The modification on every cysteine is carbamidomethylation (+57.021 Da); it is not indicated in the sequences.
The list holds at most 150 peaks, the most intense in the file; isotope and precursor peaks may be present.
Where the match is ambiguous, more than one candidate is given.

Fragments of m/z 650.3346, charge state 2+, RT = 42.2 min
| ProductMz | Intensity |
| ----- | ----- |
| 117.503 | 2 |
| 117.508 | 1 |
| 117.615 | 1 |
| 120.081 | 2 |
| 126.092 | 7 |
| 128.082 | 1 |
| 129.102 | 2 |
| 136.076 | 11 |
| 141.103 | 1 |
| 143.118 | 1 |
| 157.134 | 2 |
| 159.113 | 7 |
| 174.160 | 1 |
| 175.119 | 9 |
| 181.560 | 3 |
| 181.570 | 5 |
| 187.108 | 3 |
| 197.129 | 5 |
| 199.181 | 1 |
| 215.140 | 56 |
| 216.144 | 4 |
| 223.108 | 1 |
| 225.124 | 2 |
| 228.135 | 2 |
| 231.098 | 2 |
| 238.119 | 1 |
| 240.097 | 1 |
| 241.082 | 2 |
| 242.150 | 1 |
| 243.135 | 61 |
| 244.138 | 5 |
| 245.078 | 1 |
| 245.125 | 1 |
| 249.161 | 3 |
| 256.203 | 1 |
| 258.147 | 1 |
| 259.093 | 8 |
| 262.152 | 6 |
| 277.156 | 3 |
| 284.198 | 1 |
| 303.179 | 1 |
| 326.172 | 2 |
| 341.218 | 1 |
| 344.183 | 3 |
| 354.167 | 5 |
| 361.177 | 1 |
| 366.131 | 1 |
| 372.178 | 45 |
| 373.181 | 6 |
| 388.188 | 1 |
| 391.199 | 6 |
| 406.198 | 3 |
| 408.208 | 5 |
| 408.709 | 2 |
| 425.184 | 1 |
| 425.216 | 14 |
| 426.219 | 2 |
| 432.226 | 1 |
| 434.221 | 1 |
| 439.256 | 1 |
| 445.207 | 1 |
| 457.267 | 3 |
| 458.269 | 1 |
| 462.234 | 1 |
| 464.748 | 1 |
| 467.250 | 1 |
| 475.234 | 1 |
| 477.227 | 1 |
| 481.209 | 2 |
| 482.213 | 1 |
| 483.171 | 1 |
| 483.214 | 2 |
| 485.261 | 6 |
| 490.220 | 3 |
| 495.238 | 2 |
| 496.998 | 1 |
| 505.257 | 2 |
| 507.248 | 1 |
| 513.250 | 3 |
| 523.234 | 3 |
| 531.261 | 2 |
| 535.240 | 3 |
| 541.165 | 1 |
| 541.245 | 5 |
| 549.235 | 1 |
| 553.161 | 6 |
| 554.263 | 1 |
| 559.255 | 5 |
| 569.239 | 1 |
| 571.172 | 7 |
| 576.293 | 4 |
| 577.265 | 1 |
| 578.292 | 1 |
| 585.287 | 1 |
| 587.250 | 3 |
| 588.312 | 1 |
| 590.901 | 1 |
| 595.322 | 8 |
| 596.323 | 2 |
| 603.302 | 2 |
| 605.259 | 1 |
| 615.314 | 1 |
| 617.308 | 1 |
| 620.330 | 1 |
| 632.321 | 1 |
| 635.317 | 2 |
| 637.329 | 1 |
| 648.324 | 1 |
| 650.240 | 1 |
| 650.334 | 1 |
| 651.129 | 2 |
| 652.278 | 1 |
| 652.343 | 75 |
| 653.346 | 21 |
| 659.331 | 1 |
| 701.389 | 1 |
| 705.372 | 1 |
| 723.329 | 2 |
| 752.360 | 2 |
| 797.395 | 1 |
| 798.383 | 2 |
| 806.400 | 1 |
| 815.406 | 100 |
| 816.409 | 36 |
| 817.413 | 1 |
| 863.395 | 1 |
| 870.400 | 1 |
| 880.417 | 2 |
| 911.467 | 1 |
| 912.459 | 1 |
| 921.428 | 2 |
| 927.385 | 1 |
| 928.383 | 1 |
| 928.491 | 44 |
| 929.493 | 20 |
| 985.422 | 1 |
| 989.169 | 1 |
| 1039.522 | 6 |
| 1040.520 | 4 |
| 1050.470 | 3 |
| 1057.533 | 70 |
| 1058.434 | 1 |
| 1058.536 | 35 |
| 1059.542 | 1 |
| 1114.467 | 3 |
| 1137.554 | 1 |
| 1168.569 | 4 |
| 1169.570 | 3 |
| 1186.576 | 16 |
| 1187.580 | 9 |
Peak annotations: 175.119: y1, 262.152: y2, 425.216: y3, 595.322: y4, 652.343: y5, 815.406: y6, 408.208: y6 2+, 928.491: y7, 464.748: y7 2+, 1057.533: y8, 1186.576: y9, 243.135: b2, 372.178: b3, 485.261: b4, 648.324: b5, 245.125: y2-NH3, 578.292: y4-NH3, 635.317: y5-NH3, 797.395: y6-H2O, 798.383: y6-NH3, 911.467: y7-NH3, 1039.522: y8-H2O, 1168.569: y9-H2O, 225.124: b2-H2O, 354.167: b3-H2O, 467.250: b4-H2O, 215.140: a2, 344.183: a3, 457.267: a4, 620.330: a5, 650.334: precursor 2+, 228.135: internal GK(ac), 231.098: internal EE-CO, 241.082: internal EE-H2O, 249.161: internal LY-CO, 259.093: internal EE, 277.156: internal LY, 388.188: internal ELY-H2O, 391.199: internal YGK(ac), 406.198: internal ELY, 535.240: internal EELY, 554.263: internal YGK(ac)Y, 126.092: imm(K(ac)-NH3), 136.076: imm(Y), 143.118: imm(K(ac)), 216.144: a2 isotope, 244.138: b2 isotope, 373.181: b3 isotope, 408.709: y6 2+ isotope, 426.219: y3 isotope, 458.269: a4 isotope, 596.323: y4 isotope, 653.346: y5 isotope, 816.409: y6 isotope, 817.413: y6 2nd isotope, 929.493: y7 isotope, 1040.520: y8-H2O isotope, 1058.536: y8 isotope, 1059.542: y8 2nd isotope, 1169.570: y9-H2O isotope, 1187.580: y9 isotope
Sequences that fit:
- LEELYGK(ac)YSR: 0.99
Molecular formula: C59H90N14O19 | Calculated mass: 1298.6507 Da | Precursor error: +3.1 ppm | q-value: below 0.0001 | Source protein: ATP-dependent RNA helicase DOB1 (MTR4, P47047) | Observed mass: 1298.655 Da | Stretches of unproven order: none

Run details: Derived from Saccharomyces cerevisiae. Experimental condition: material: cells; medium: medium lacking leucine and uracil. Protein cleavage by trypsin. Mass spectrometer: Orbitrap Eclipse. Fragmentation method: HCD.